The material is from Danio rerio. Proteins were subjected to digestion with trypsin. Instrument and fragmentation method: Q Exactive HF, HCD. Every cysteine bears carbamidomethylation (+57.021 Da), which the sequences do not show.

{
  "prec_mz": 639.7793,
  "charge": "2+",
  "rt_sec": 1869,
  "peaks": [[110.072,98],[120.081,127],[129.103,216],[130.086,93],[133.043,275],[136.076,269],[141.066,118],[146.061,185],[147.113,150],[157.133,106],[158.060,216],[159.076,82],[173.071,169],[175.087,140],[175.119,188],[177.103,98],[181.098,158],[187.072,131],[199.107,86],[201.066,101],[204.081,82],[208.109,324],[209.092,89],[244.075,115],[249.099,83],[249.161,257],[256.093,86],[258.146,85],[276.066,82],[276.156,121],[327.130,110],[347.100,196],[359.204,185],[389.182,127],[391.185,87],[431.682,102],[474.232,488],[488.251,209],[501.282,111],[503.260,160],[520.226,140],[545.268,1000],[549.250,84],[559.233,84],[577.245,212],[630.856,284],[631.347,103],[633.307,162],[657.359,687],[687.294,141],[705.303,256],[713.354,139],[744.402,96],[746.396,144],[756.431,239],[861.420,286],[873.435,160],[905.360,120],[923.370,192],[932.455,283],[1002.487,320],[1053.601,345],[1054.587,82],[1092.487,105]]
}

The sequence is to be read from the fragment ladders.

The precursor ion (m/z 639.7793, charge 2+) has a neutral mass of 1277.544 Da.

y ladder as read from the C-terminus, with water plus a proton (19.018) as the base:
y1 147.113: +128.095 = K
y2 276.156: +129.043 = E
y3 391.185: +115.029 = D
y4 520.226: +129.041 = E
y5 633.307: +113.081 = L/I
y6 746.396: +113.089 = L/I
y7 861.420: +115.024 = D
y8 932.455: +71.035 = A
y9 1092.487: +160.032 = C(+57.02)
What is left from the last y ion to MH+: 186.06 = a gap that could be W, or A + D, or E + G

Stepping through the b ions from the N-terminus, beginning from a proton (1.007):
b(n) 187.072: +186.065 = a gap that could be W, or A + D, or E + G
b(n) 347.100: +160.028 = C(+57.02)

From these steps alone: [186.065]CADLLEDEK. Any L could be I.

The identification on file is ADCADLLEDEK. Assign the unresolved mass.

186.065 Da is AD, whose residues add up to 186.064.
Whole peptide: calculated 1277.545 Da, measured 1277.544.

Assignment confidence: high
Ion assignments: y7 at 861.42, y8 at 932.46, C(cam) immonium at 133.04, y1-H2O at 129.10, b3 at 347.10, y5 at 633.31, y1 at 147.11, y6 at 746.40, y4 at 520.23, b2 at 187.07, y2 at 276.16, y9 at 1092.49, y1-NH3 at 130.09, y3 at 391.19, y2-H2O at 258.15, a2 at 159.08